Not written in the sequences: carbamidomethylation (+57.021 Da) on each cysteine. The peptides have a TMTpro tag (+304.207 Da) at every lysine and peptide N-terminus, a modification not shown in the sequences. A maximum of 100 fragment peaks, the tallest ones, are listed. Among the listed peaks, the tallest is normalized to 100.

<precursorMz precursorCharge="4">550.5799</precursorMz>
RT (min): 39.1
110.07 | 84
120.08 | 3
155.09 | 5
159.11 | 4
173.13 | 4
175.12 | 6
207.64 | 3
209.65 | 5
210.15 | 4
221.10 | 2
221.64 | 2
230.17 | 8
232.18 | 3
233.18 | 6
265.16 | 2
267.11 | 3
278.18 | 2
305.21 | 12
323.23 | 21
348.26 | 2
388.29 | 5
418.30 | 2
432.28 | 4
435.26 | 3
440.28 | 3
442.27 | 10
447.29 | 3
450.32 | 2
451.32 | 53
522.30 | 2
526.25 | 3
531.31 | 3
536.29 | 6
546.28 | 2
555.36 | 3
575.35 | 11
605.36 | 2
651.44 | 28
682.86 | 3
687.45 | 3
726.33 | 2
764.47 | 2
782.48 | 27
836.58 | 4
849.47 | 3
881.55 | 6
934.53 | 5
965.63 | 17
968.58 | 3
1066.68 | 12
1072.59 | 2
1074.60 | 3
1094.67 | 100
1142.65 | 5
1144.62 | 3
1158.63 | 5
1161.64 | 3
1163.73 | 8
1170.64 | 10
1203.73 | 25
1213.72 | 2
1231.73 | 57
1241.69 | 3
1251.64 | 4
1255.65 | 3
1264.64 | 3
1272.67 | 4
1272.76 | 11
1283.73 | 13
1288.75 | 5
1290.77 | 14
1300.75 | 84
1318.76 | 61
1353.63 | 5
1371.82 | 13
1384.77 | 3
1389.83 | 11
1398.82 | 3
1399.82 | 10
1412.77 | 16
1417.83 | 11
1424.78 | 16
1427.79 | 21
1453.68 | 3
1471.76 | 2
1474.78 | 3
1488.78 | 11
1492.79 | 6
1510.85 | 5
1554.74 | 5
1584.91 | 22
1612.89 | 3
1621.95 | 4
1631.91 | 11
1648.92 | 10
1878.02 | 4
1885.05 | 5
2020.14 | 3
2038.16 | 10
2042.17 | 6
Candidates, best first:
  KVEEHSVMTVK	confident
Mods: only the fixed ones
Elemental formula: C79[13C]21H170N18[15N]6O27S
Backbone bonds with an ion: 8 of 10
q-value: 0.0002
Order not fixed by the main ion series: K1-V2, T9-V10
Interpreted peaks:
110.07  H immonium
267.11  int(EH)
305.21  whole tag
451.32  y1
651.44  y3
764.47  y4-H2O
782.48  y4
836.58  b2
881.55  y5
965.63  b3
968.58  y6
1066.68  a4
1094.67  b4
1203.73  a5
1213.72  b5-H2O
1231.73  b5
1290.77  a6
1300.75  b6-H2O
1318.76  b6
1389.83  a7
1399.82  b7-H2O
1417.83  b7
1631.91  b9-H2O

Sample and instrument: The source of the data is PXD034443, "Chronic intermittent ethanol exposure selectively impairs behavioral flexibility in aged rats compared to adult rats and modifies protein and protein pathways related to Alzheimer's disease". Origin (species): Rattus norvegicus. Experimental condition: material: hippocampus; time: aged (70 weeks old at start); tmt mix: ethanol gavage and water gavage rats; fraction: 7. Proteins were subjected to digestion with trypsin. The mass spectrometer used for acquisition was Q Exactive HF.